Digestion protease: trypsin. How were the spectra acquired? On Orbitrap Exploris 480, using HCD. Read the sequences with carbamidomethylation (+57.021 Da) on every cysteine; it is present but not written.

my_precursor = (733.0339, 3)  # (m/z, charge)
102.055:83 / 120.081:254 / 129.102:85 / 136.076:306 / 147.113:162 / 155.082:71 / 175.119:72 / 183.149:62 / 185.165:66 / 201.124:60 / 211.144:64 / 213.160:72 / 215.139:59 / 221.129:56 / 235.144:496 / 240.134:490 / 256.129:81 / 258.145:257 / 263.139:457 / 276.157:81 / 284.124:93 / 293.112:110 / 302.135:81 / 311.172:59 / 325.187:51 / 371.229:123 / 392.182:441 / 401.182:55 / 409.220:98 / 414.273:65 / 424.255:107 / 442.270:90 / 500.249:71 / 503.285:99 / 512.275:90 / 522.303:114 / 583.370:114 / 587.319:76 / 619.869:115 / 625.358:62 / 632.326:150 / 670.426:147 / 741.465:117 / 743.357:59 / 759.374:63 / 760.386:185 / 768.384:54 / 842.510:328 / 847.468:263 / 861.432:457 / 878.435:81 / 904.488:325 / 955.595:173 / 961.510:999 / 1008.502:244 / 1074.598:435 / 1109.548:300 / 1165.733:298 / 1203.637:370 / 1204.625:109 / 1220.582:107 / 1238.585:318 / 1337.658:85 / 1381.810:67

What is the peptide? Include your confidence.
* GTVLAYGPTVETFTQENLEK [high]

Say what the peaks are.
102.055: immonium E, 120.081: immonium F, 129.102: y1-H2O, 136.076: immonium Y, 147.113: y1, 240.134: b3-H2O, 256.129: int. GPT, 258.145: b3, 276.157: y2, 371.229: b4, 414.273: a5, 424.255: b5-H2O, 442.270: b5, 503.285: y4, 587.319: b6-H2O, 632.326: y5, 743.357: y6-NH3, 759.374: y13-H2O 2+, 760.386: y6, 768.384: y13 2+, 861.432: y7, 878.435: y15 2+, 1008.502: y8, 1109.548: y9, 1220.582: y10-H2O, 1238.585: y10, 1337.658: y11
Probable second peptide in the scan: VYELGGPEVLSFR/2 at m/z 733.39, with 175.119: y1, 263.139: b2, 392.182: b3, 409.220: y3, 522.303: y4, 847.468: y7, 904.488: y8, 961.510: y9, 1074.598: y10, 1203.637: y11